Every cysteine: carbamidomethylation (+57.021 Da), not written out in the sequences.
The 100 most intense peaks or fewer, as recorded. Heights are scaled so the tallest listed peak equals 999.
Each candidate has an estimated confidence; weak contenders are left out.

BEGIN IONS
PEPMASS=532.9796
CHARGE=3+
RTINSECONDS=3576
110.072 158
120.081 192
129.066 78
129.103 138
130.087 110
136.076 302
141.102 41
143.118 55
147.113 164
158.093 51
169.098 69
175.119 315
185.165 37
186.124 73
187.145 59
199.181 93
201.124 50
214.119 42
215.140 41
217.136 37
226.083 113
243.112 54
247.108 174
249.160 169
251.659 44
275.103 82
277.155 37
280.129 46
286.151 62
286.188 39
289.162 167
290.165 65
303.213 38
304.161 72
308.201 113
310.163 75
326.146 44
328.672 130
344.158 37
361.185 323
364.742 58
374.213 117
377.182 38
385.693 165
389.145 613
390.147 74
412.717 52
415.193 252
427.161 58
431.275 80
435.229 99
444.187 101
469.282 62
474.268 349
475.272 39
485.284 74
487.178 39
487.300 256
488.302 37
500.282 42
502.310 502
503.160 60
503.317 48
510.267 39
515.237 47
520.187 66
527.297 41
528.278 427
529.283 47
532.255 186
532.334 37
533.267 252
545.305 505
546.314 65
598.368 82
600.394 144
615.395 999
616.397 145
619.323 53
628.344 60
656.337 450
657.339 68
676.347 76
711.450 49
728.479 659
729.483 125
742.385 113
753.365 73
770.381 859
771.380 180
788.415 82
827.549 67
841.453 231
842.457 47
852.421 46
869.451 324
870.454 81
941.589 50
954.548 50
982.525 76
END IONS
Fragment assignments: y1 +K (147.113) | y2 +R (303.213) | y3 +Q (431.275) | y4 +A (502.310) | y4++ (251.659) | y5 +I (615.395) | y5++ (308.201) | y6 +I (728.479) | y6++ (364.742) | y7 +V (827.549) | y8 +N (941.589) | b2 +RE (286.151) | b3 +E (415.193) | b4 +L (528.278) | b5 +Q (656.337) | b5++ (328.672) | b6 +N (770.381) | b6++ (385.693) | b7 +V (869.451) | b7++ (435.229) | b8 +I (982.525) | y1-H2O (129.103) | y1-NH3 (130.087) | y2-NH3 (286.188) | y4-NH3 (485.284) | y5-NH3 (598.368) | y6-NH3 (711.450) | b4-H2O (510.267) | b6-NH3++ (377.182) | b7-NH3 (852.421) | a4 (500.282) | a5 (628.344) | a6 (742.385) | a7 (841.453) | internal NV-CO (186.124) | internal NV (214.119) | y4 isotope (503.317) | b4 isotope (529.283) | y5 isotope (616.397) | b5 isotope (657.339) | y6 isotope (729.483) | b6 isotope (771.380) | a7 isotope (842.457) | b7 isotope (870.454)
Match: REELQNVIIAQRK 0.99
Mods: none | Elemental formula: C68H121N23O21 | Theoretical neutral mass: 1595.9107 Da | Explained intensity: 53% | Backbone bonds with an ion: 11 of 12 | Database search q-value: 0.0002 | Protein's organism: Caenorhabditis elegans | Precursor neutral mass: 1595.917 Da

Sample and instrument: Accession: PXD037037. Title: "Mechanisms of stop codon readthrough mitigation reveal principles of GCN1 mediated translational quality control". Organisms in this study: Caenorhabditis elegans and Homo sapiens. The digest was prepared with trypsin. Instrument = Q Exactive HF; fragmentation = HCD.